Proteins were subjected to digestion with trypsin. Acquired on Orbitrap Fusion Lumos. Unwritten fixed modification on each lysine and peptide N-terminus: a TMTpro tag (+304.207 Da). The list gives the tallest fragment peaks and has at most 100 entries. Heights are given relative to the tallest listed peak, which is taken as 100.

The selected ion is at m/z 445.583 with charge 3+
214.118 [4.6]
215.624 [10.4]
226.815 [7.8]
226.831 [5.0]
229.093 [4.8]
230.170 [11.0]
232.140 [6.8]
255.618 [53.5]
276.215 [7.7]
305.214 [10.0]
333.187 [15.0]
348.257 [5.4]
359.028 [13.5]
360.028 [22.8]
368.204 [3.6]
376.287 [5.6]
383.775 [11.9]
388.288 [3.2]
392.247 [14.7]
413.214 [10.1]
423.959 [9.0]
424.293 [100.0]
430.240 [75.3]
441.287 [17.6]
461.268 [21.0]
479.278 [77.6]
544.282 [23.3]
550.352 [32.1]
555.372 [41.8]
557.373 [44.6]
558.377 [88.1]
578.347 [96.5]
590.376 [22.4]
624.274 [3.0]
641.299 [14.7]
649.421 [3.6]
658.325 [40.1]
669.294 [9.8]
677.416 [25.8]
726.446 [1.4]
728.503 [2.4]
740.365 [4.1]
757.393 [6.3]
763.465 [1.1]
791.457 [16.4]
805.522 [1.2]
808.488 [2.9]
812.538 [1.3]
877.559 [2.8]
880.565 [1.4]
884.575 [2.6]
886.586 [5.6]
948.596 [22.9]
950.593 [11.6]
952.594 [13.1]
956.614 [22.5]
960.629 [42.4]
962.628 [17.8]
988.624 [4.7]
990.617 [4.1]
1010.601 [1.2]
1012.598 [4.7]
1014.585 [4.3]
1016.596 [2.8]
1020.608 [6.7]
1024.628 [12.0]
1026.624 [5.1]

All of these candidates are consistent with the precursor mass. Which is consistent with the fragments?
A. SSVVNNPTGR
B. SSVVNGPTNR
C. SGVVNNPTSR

A, peptide SSVVNNPTGR. The matched b and y ions number 12 for A, 8 for B and 1 for C.

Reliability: 0.99
Peak assignments:
ion	m/z
y_2	232.14
y_3	333.19
y_4	430.24
y_4++	215.62
y_5	544.28
y_6	658.33
y_7	757.39
b_1	392.25
b_2	479.28
b_3	578.35
b_4	677.42
b_5	791.46
y_4-NH3	413.21
y_6-NH3	641.30
y_7-NH3	740.37
b_2-H2O	461.27
a_3	550.35
a_4	649.42
a_5	763.47
internal-VN	214.12
internal-NN	229.09
cleaved tag	305.21